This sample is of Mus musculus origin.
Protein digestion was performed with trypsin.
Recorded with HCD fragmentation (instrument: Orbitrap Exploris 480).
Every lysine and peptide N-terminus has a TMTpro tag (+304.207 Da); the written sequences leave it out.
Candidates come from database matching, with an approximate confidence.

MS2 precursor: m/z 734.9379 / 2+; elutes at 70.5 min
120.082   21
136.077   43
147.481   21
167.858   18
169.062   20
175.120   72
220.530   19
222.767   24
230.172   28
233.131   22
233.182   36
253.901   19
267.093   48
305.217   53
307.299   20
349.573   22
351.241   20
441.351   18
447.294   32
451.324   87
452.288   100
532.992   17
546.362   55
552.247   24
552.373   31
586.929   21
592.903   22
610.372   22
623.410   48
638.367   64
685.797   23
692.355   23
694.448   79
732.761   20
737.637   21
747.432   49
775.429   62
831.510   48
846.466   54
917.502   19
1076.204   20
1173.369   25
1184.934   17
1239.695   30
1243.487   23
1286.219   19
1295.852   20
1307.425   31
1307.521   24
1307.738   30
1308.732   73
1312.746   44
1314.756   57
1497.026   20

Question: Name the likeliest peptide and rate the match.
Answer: FWHAATK
Reliability: 99%

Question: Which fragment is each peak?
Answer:
* 120.082 = imm F
* 305.217 = whole tag
* 451.324 = y1
* 452.288 = b1
* 552.373 = y2
* 610.372 = a2
* 623.410 = y3
* 638.367 = b2
* 694.448 = y4
* 747.432 = a3
* 775.429 = b3
* 831.510 = y5
* 846.466 = b4
* 917.502 = b5

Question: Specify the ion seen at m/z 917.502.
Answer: The ion b5 accounts for m/z 917.502: the first 5 residues (FWHAA), charge 1+.

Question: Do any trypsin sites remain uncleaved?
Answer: Zero missed sites.

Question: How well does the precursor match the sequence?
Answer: Expected m/z 734.9315; deviation +8.8 ppm.